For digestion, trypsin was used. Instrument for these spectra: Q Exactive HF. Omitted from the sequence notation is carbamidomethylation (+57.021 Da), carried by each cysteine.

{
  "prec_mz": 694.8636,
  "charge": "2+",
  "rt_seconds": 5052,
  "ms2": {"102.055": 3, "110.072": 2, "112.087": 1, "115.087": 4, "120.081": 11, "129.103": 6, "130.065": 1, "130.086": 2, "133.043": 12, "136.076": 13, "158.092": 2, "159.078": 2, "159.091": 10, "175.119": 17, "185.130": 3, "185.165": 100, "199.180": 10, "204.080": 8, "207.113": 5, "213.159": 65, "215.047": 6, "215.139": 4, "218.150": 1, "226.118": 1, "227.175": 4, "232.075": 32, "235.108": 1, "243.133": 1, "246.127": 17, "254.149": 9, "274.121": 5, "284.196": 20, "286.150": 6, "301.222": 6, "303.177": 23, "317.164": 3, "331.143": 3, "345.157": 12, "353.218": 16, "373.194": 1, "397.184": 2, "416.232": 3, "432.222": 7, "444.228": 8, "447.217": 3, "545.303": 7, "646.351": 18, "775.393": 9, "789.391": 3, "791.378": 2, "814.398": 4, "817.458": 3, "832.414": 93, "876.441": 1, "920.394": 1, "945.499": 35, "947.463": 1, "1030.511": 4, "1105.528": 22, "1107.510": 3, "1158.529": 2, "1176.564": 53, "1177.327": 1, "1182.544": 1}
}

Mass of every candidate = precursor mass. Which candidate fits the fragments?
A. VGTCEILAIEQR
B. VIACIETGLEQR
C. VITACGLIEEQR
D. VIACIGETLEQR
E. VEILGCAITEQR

D (VIACIGETLEQR).

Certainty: secure, 99%
Annotation:
185.165  a2
832.414  y7
213.159  b2
1176.564  y10
945.499  y8
232.075  int AC
303.177  y2
1105.528  y9
284.196  b3
646.351  y5
246.127  int CI-CO
175.119  y1
345.157  int IAC
133.043  immonium C(cam)
775.393  y6
444.228  b4
204.080  int AC-CO
545.303  y4
432.222  y3
286.150  y2-NH3
274.121  int CI
814.398  y7-H2O
215.139  int TL
102.055  immonium E
331.143  int CIG
416.232  a4
185.130  int IA
158.092  y1-NH3
112.087  immonium R-NH3
243.133  int LE